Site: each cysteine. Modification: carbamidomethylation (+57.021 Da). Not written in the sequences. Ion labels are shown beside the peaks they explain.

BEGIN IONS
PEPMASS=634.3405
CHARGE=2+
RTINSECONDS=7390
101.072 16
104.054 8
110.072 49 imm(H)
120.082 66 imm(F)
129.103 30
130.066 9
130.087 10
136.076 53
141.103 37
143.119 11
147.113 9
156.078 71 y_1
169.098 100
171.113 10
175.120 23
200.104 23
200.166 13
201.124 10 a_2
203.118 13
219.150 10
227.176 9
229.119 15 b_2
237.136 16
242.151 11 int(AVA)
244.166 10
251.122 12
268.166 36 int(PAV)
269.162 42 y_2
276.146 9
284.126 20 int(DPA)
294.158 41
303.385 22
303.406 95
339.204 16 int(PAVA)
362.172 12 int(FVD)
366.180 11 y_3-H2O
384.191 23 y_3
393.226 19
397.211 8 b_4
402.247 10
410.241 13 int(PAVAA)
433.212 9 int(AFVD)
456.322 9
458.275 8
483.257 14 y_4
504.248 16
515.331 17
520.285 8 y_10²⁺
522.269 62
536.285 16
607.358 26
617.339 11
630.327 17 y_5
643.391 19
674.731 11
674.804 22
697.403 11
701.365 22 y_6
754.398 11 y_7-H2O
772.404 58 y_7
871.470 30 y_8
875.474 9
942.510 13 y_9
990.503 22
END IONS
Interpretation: IDPAVAAFVDIH (almost certain, 99%)
PTMs: none | Molecular formula: C59H90N14O17 | Calculated monoisotopic mass: 1266.6608 Da | Mass error: +4.4 ppm | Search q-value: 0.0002 | Neutral mass: 1266.666 Da | Residues the ladder does not order: I1-D2

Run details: Origin (species): Drosophila melanogaster. The peptides result from digestion with trypsin. Fragmentation method: HCD.